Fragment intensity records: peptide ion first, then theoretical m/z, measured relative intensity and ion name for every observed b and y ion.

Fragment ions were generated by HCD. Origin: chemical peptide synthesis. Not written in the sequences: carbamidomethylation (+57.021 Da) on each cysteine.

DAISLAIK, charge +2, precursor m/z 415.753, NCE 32
715.471   11 [y7]; 644.434   489 [y6]; 531.350   1000 [y5]; 444.318   178 [y4]
387.187   11 [b4]; 331.234   289 [y3]; 322.721   11 [y6(2+)]; 300.155   44 [b3]
260.197   333 [y2]; 187.071   389 [b2]; 147.113   256 [y1]

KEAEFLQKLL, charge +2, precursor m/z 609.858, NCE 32
1090.614   122 [y9]; 1087.615   24 [b9]; 974.531   537 [b8]; 961.572   171 [y8]
890.535   49 [y7]; 846.436   1000 [b7]; 761.492   73 [y6]; 718.377   781 [b6]
614.424   73 [y5]; 605.293   488 [b5]; 544.311   708 [b9(2+)]; 501.340   98 [y4]
487.769   49 [b8(2+)]; 458.225   195 [b4]; 373.281   415 [y3]; 329.182   122 [b3]
258.145   146 [b2]; 245.186   439 [y2]; 132.102   49 [y1]

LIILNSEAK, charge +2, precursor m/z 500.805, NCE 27
887.520   60 [y8]; 774.436   1000 [y7]; 661.352   350 [y6]; 548.267   200 [y5]
444.263   20 [y8(2+)]; 434.225   40 [y4]; 387.721   80 [y7(2+)]; 347.193   10 [y3]
340.259   90 [b3]; 227.175   620 [b2]; 218.150   40 [y2]; 147.113   10 [y1]

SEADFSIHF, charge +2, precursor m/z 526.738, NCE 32
965.436   20 [y8]; 836.394   520 [y7]; 765.357   210 [y6]; 650.330   250 [y5]
503.261   200 [y4]; 416.229   100 [y3]; 325.668   10 [y5(2+)]; 303.145   1000 [y2]
288.119   90 [b3]; 217.082   950 [b2]; 166.086   40 [y1]

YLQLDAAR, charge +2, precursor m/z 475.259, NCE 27
786.447   130 [y7]; 673.363   1000 [y6]; 545.304   470 [y5]; 432.220   240 [y4]
405.213   90 [b3]; 393.727   30 [y7(2+)]; 337.185   50 [y6(2+)]; 317.193   150 [y3]
277.155   200 [b2]; 246.156   40 [y2]; 175.119   40 [y1]

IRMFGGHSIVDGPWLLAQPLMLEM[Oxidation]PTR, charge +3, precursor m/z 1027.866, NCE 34
1553.768   103 [b14]; 1415.739   128 [y12]; 1302.654   231 [y11]; 1270.636   436 [b12]
1231.617   128 [y10]; 1213.615   1000 [b11]; 1103.559   744 [y9]; 1098.588   256 [b10]
1006.506   103 [y8]; 999.519   282 [b9]; 906.481   103 [y15(2+)]; 893.422   154 [y7]
890.472   128 [b16(2+)]; 886.435   179 [b8]; 833.930   564 [b15(2+)]; 799.403   256 [b7]
777.388   769 [b14(2+)]; 762.381   205 [y6]; 684.348   641 [b13(2+)]; 662.344   179 [b6]
649.297   179 [y5]; 635.822   539 [b12(2+)]; 607.311   487 [b11(2+)]; 552.283   154 [y9(2+)]
549.797   205 [b10(2+)]; 520.255   231 [y4]; 500.263   231 [b9(2+)]; 443.721   667 [b8(2+)]
401.233   128 [b3]; 400.205   205 [b7(2+)]; 373.219   179 [y3]; 201.120   128 [b3(2+)]
175.119   487 [y1]

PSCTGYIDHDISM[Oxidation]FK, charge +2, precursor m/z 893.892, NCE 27
1640.672   40 [b14]; 1602.693   40 [y13]; 1493.604   100 [b13]; 1442.662   300 [y12]
1346.568   110 [b12]; 1341.614   440 [y11]; 1284.593   230 [y10]; 1259.536   290 [b11]
1146.452   420 [b10]; 1121.530   570 [y9]; 1031.425   190 [b9]; 1008.445   770 [y8]
845.366   1000 [y14(2+)]; 820.840   170 [b14(2+)]; 801.850   850 [y13(2+)]; 779.339   370 [b7]
756.360   280 [y6]; 747.305   170 [b13(2+)]; 721.835   130 [y12(2+)]; 673.788   40 [b12(2+)]
671.311   60 [y11(2+)]; 666.255   420 [b6]; 641.333   400 [y5]; 573.730   40 [b10(2+)]
528.249   430 [y4]; 503.192   120 [b5]; 446.170   250 [b4]; 441.217   140 [y3]
345.123   320 [b3]; 294.181   310 [y2]; 185.092   50 [b2]; 147.113   90 [y1]

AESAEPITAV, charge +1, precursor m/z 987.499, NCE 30
799.383   100 [b8]; 698.336   90 [b7]; 500.308   1000 [y5]; 488.199   180 [b5]
359.156   140 [b4]; 290.171   210 [y3]; 288.119   250 [b3]; 201.087   220 [b2]

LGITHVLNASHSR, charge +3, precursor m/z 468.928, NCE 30
1121.581   20 [y10]; 1020.533   40 [y9]; 919.536   30 [b9]; 883.474   310 [y8]
848.499   40 [b8]; 784.406   590 [y7]; 734.456   40 [b7]; 671.322   380 [y6]
646.347   1000 [y12(2+)]; 621.372   160 [b6]; 617.836   160 [y11(2+)]; 561.294   500 [y10(2+)]
557.279   200 [y5]; 522.303   80 [b5]; 510.770   510 [y9(2+)]; 486.242   320 [y4]
460.272   20 [b9(2+)]; 442.241   100 [y8(2+)]; 424.753   30 [b8(2+)]; 399.210   260 [y3]
392.707   60 [y7(2+)]; 385.245   30 [b4]; 336.165   60 [y6(2+)]; 311.190   20 [b6(2+)]
284.197   20 [b3]; 279.143   60 [y5(2+)]; 262.151   120 [y2]; 261.655   20 [b5(2+)]
243.625   70 [y4(2+)]; 200.109   60 [y3(2+)]; 175.119   80 [y1]; 171.113   170 [b2]

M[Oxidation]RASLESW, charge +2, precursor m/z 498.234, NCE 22
791.372   850 [b7]; 704.340   1000 [b6]; 575.297   200 [b5]; 534.256   10 [y4]
462.213   40 [b4]; 421.172   40 [y3]; 396.189   90 [b7(2+)]; 375.181   20 [b3]
352.673   50 [b6(2+)]; 304.144   20 [b2]; 292.129   930 [y2]; 205.097   720 [y1]

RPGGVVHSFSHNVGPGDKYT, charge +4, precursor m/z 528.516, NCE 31
1024.532   10 [b10]; 937.500   10 [b9]; 850.916   50 [b17(2+)]; 836.415   40 [y8]
773.358   10 [y14(2+)]; 737.346   290 [y7]; 716.366   90 [b14(2+)]; 704.828   60 [y13(2+)]
703.400   20 [b7]; 687.855   70 [b13(2+)]; 680.325   160 [y6]; 664.666   20 [b19(3+)]
638.321   230 [b12(2+)]; 610.312   40 [b18(3+)]; 583.272   40 [y5]; 581.299   150 [b11(2+)]
567.613   80 [b17(3+)]; 566.341   190 [b6]; 544.262   10 [y10(2+)]; 526.251   10 [y4]
515.908   20 [y14(3+)]; 512.770   60 [b10(2+)]; 477.913   230 [b14(3+)]; 469.254   20 [b9(2+)]
467.272   90 [b5]; 458.906   210 [b13(3+)]; 425.883   1000 [b12(3+)]; 411.224   50 [y3]
395.720   60 [b8(2+)]; 387.869   180 [b11(3+)]; 369.177   30 [y7(2+)]; 368.204   10 [b4]
352.204   120 [b7(2+)]; 340.666   120 [y6(2+)]; 283.129   90 [y2]; 120.066   120 [y1]

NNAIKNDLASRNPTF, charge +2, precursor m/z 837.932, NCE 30
1375.733   128 [y12]; 1262.649   489 [y11]; 1197.633   43 [b11]; 1134.554   511 [y10]
1020.511   170 [y9]; 954.500   43 [b9]; 905.484   234 [y8]; 792.400   213 [y7]
770.379   106 [b7]; 755.392   149 [b14(2+)]; 723.889   64 [y13(2+)]; 721.363   170 [y6]
688.370   85 [y12(2+)]; 656.342   149 [b12(2+)]; 655.352   43 [b6]; 634.331   85 [y5]
631.828   128 [y11(2+)]; 478.230   43 [y4]; 413.214   170 [b4]; 364.187   106 [y3]
300.130   1000 [b3]; 229.093   575 [b2]

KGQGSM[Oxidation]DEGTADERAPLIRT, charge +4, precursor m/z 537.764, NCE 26
906.362   20 [b9]; 849.341   30 [b8]; 772.389   120 [y14(2+)]; 720.298   180 [b7]
714.876   80 [y13(2+)]; 650.354   1000 [y12(2+)]; 621.844   180 [y11(2+)]; 605.271   100 [b6]
599.388   20 [y5]; 587.269   10 [b17(3+)]; 571.320   360 [y10(2+)]; 564.274   10 [y15(3+)]
535.801   210 [y9(2+)]; 504.209   30 [b10(2+)]; 478.288   270 [y8(2+)]; 458.236   90 [b5]
453.685   20 [b9(2+)]; 425.174   70 [b8(2+)]; 414.898   30 [y11(3+)]; 413.767   20 [y7(2+)]
389.251   10 [y3]; 381.216   10 [y10(3+)]; 371.204   20 [b4]; 360.653   90 [b7(2+)]
314.182   60 [b3]; 303.139   30 [b6(2+)]; 300.197   20 [y5(2+)]; 186.124   20 [b2]